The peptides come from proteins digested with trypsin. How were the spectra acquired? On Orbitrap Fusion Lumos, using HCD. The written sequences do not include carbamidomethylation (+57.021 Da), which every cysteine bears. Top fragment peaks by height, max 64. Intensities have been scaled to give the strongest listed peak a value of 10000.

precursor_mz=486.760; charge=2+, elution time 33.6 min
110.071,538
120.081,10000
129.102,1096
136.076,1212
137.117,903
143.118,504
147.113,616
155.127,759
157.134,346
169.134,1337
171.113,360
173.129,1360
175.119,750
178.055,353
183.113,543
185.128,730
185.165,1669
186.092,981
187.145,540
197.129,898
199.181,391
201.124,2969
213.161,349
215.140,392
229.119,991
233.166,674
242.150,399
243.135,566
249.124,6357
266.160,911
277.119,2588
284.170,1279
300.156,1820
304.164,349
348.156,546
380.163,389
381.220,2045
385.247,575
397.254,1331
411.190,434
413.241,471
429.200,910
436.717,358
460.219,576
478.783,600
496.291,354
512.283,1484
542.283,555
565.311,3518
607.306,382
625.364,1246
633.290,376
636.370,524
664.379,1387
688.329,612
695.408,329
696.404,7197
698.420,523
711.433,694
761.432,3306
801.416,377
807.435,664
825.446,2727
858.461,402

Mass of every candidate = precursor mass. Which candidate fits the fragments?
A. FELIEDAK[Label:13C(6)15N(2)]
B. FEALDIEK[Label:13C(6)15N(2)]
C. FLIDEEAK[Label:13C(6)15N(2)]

B: FEALDIEK[Label:13C(6)15N(2)].

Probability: 0.99
Peaks accounted for: y1 = 155.127; y2 = 284.170; y3 = 397.254; y4 = 512.283; y5 = 625.364; y6 = 696.404; y7 = 825.446; b2 = 277.119; b3 = 348.156; y1-H2O = 137.117; y2-H2O = 266.160; y7-H2O = 807.435; a2 = 249.124; int AL-CO = 157.134; int AL = 185.128; int LD-CO = 201.124; int IE-CO = 215.140; int LD = 229.119; int IE = 243.135; int ALD = 300.156; int ALDI = 413.241; int EALD = 429.200; Imm-F = 120.081